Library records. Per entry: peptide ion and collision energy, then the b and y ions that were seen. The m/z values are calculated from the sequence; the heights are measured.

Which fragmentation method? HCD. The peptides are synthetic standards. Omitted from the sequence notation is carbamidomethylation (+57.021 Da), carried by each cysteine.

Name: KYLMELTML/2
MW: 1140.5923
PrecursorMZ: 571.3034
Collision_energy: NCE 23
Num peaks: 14
132.102 41 y1
263.142 47 y2
292.166 2 b2
364.190 9 y3
405.250 7 b3
440.236 9 b7^2+
477.274 5 y4
505.756 2 b8^2+
536.290 8 b4
665.333 13 b5
737.357 3 y6
778.417 27 b6
879.464 100 b7
1010.505 77 b8

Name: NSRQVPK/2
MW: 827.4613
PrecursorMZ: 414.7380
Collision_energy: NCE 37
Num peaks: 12
147.113 37 y1
202.082 5 b2
243.625 10 b4^2+
244.166 75 y2
343.234 1 y3
357.716 2 y6^2+
358.183 50 b3
486.242 100 b4
585.310 65 b5
627.394 4 y5
682.363 2 b6
714.426 6 y6

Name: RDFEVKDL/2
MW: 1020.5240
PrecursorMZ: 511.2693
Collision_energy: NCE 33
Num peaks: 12
132.102 7 y1
247.129 17 y2
272.135 6 b2
375.224 11 y3
388.208 2 b6^2+
419.204 7 b3
445.722 68 b7^2+
474.292 3 y4
548.246 100 b4
647.315 78 b5
775.410 36 b6
890.437 7 b7

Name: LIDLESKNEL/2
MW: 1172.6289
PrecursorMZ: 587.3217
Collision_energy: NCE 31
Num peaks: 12
132.102 25 y1
227.175 45 b2
342.202 74 b3
375.187 7 y3
503.282 20 y4
590.314 55 y5
719.357 34 y6
832.441 14 y7
913.499 11 b8
947.468 100 y8
1042.542 9 b9
1060.552 11 y9

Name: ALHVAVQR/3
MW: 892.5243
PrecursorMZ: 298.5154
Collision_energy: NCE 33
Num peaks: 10
175.119 75 y1
303.178 79 y2
322.187 100 b3
355.209 12 y6^2+
402.246 33 y3
421.256 23 b4
473.283 80 y4
492.293 9 b5
572.352 89 y5
709.410 4 y6

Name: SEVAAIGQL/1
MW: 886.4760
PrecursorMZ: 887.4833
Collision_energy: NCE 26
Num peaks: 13
217.082 5 b2
260.160 8 y2
316.150 11 b3
317.182 10 y3
387.187 16 b4
430.266 18 y4
458.225 100 b5
501.303 18 y5
571.309 51 b6
572.340 13 y6
628.330 18 b7
671.409 4 y7
756.389 16 b8

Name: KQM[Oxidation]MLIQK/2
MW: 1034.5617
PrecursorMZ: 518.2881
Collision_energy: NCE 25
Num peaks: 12
147.113 43 y1
257.161 25 b2
275.171 41 y2
324.664 9 b5^2+
388.255 7 y3
445.235 12 b7^2+
454.241 7 y7^2+
648.321 9 b5
761.405 65 b6
779.415 77 y6
889.463 38 b7
907.474 100 y7

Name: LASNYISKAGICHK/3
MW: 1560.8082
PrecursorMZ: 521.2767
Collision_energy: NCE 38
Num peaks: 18
147.113 24 y1
185.128 48 b2
272.160 3 b3
284.172 27 y2
444.202 41 y3
450.740 15 y8^2+
507.282 6 y9^2+
549.267 4 b5
588.813 12 y10^2+
614.308 50 y5
645.835 4 y11^2+
685.345 72 y6
689.351 16 y12^2+
724.869 11 y13^2+
813.440 23 y7
900.472 100 y8
1013.556 40 y9
1176.619 6 y10

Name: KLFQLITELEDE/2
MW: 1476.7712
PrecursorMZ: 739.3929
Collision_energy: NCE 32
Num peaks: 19
148.060 46 y1
242.186 4 b2
263.087 100 y2
372.244 2 b6^2+
389.255 3 b3
392.130 10 y3
422.768 3 b7^2+
487.289 2 b8^2+
505.214 9 y4
517.313 6 b4
630.397 19 b5
634.257 1 y5
735.304 4 y6
743.481 32 b6
844.529 10 b7
973.572 37 b8
1086.656 20 b9
1215.698 12 b10
1330.725 5 b11

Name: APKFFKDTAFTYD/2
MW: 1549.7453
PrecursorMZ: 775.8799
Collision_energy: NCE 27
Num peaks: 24
134.045 3 y1
169.097 21 b2
297.108 100 y2
297.192 32 b3
398.156 30 y3
444.261 34 b4
468.253 5 b8^2+
503.771 4 b9^2+
577.306 24 b10^2+
591.329 25 b5
627.830 83 b11^2+
691.835 35 y11^2+
709.361 56 b12^2+
717.309 5 y6
719.424 9 b6
740.361 32 y12^2+
834.451 8 b7
935.499 12 b8
960.431 10 y8
1006.536 32 b9
1107.499 21 y9
1153.604 59 b10
1254.652 59 b11
1382.663 13 y11

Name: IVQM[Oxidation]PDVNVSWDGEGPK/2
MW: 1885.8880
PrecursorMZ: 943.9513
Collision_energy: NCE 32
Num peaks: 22
213.160 15 b2
244.166 4 y2
301.187 17 y3
341.218 67 b3
487.251 26 y5
488.254 29 b4
602.278 13 y6
700.333 17 b6
773.846 12 y14^2+
788.357 15 y7
799.402 3 b7
837.875 6 y15^2+
875.389 47 y8
887.409 2 y16^2+
974.458 15 y9
1012.513 2 b9
1088.501 35 y10
1187.569 13 y11
1302.596 7 y12
1399.649 100 y13
1400.651 51 b12
1546.684 9 y14

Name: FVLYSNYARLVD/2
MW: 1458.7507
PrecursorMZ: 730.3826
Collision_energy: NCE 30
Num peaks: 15
233.113 3 y2
247.144 100 b2
360.228 26 b3
502.298 7 y4
523.292 2 b4
557.788 6 b9^2+
573.336 16 y5
614.330 2 b10^2+
736.399 12 y6
850.442 16 y7
937.474 62 y8
1100.537 50 y9
1114.568 5 b9
1213.621 44 y10
1227.652 4 b10

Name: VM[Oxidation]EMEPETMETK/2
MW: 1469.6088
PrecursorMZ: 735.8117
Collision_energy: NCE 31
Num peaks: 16
147.113 4 y1
247.111 35 b2
248.160 14 y2
376.154 42 b3
377.203 5 y3
418.197 4 y7^2+
507.194 8 b4
508.244 12 y4
609.291 15 y5
636.237 5 b5
686.277 3 y11^2+
738.334 4 y6
835.387 100 y7
964.429 27 y8
1095.470 29 y9
1224.512 49 y10

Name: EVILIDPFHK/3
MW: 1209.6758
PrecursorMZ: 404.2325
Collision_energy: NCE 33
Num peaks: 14
147.113 7 y1
229.118 20 b2
264.650 16 y4^2+
284.172 42 y2
322.164 3 y5^2+
342.202 15 b3
378.706 3 y6^2+
431.240 16 y3
435.248 3 y7^2+
455.286 3 b4
528.293 100 y4
643.320 35 y5
756.404 24 y6
869.488 9 y7